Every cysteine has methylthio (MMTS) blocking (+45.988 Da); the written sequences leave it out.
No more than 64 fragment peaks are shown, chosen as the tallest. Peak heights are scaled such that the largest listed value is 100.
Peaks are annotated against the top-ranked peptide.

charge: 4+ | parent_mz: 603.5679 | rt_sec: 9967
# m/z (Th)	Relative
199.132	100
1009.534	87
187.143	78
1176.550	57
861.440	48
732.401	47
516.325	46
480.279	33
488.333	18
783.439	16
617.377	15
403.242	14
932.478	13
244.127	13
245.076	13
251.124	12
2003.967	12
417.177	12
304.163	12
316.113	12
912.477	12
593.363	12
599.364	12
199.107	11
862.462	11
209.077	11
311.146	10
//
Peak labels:
- 245.076: internal DE
- 304.163: internal W[+3.9949]L
- 316.113: internal DEA
- 403.242: b3
- 417.177: internal PEW[+3.9949]
- 480.279: y4
- 488.333: a4
- 516.325: b4
- 593.363: y5
- 599.364: b5-18
- 617.377: b5
- 732.401: b6
- 783.439: y6
- 861.440: b7
- 912.477: y7
- 932.478: b8
- 1009.534: y8
- 1176.550: b10
Top candidate: RVFITDEAEDLIPEW[+3.9949]LSFVK
Confidence in the match: 0.90
Mods: oxidation to kynurenine on W15; Elemental formula: C112H171N25O34

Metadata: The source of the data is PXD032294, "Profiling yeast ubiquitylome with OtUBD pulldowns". The sample comes from Saccharomyces cerevisiae. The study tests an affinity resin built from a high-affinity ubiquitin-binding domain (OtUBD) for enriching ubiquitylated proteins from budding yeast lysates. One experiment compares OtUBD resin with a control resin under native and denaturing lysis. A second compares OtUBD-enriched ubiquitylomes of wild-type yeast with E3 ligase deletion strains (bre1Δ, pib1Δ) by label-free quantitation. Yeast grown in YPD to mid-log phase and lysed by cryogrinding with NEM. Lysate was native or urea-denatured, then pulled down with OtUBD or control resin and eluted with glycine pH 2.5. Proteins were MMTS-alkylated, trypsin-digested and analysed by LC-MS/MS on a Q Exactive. The digest was prepared with trypsin. Spectra were acquired on Q Exactive.